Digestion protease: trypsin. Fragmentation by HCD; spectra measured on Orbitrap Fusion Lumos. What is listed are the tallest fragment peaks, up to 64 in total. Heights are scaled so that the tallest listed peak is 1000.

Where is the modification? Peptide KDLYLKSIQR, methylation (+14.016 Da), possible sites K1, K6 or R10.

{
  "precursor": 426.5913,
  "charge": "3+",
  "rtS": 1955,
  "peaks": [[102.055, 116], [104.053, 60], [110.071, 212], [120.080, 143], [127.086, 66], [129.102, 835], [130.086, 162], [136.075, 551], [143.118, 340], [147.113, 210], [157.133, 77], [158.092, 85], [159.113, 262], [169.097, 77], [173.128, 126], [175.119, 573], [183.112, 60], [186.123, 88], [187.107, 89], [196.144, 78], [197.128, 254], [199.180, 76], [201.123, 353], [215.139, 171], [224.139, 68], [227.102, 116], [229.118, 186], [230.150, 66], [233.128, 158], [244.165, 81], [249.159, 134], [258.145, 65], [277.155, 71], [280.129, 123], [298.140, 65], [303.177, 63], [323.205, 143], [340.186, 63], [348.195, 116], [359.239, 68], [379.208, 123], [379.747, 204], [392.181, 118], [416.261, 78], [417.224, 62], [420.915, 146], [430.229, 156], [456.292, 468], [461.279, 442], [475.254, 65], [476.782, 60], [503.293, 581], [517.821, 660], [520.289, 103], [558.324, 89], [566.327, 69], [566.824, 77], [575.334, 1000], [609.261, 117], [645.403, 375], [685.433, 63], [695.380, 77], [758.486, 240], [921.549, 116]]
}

y1+ at 175.119, y3+ at 416.261 and y4+ at 503.293 will fit K6 but will not fit R10. Ion(s) y7++ at 461.279, y8++ at 517.821 and y9++ at 575.334: match for K6, no match for K1. Site: K6. Peptide: KDLYLK(me)SIQR.

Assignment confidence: 90%
Annotation:
- 175.119: y1+ +R
- 303.177: y2+ +Q
- 416.261: y3+ +I
- 503.293: y4+ +S
- 645.403: y5+ +K(me)
- 323.205: y5++
- 758.486: y6+ +L
- 379.747: y6++
- 921.549: y7+ +Y
- 461.279: y7++
- 517.821: y8++ +L
- 575.334: y9++ +D
- 158.092: y1-NH3+
- 566.327: y9-H2O++
- 566.824: y9-NH3++
- 227.102: b2-NH3+
- 340.186: b3-NH3+
- 420.915: prec-NH3+++
- 173.128: internal SI-CO
- 183.112: internal SI-H2O
- 201.123: internal SI
- 229.118: internal DL
- 230.150: internal K(me)S
- 249.159: internal LY-CO
- 277.155: internal LY
- 392.181: internal DLY
- 136.075: Imm-Y